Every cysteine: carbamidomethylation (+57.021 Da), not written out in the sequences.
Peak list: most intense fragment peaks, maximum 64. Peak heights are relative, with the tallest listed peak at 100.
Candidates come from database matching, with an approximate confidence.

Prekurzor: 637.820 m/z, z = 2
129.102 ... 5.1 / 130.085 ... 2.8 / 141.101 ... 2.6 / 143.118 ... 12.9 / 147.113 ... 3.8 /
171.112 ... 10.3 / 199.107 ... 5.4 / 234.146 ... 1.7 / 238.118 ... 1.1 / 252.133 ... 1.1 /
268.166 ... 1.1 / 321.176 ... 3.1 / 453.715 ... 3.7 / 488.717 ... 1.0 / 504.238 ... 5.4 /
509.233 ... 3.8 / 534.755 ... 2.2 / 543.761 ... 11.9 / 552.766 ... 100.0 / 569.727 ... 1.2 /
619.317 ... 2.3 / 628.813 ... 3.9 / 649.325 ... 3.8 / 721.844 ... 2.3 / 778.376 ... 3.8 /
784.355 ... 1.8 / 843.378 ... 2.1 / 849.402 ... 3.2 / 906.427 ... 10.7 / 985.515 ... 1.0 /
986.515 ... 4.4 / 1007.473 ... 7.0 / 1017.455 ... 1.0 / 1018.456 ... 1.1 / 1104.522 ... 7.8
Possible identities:
1. GLPTGAEGRDSSK | 99%
Modifications: none
Elemental formula: C51H87N17O21
Monoisotopic mass: 1273.6262 Da
Matched intensity: 88%
Bonds covered: 9 of 12
Source protein: Interleukin enhancer-binding factor 3 (ILF3, Q12906)
Organism: Homo sapiens
Precursor neutral mass: 1273.625 Da
Annotation:
y1-H2O 129.102
y1-NH3 130.085
a2 143.118
y1 147.113
b2 171.112
internal-PT 199.107
y2 234.146
b3 268.166
y3 321.176
y9++ 453.715
y10++ 504.238
y11-H2O++ 543.761
y11++ 552.766
precursor-H2O++ 628.813
y6 649.325
y7 778.376
y8 849.402
y9 906.427
y10 1007.473
y11 1104.522

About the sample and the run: Species: Homo sapiens. Recorded for this sample: material: colorectal tissue, microdissected cells (FFPE); clinical group: adenoma. The experiment used HCD for fragmentation.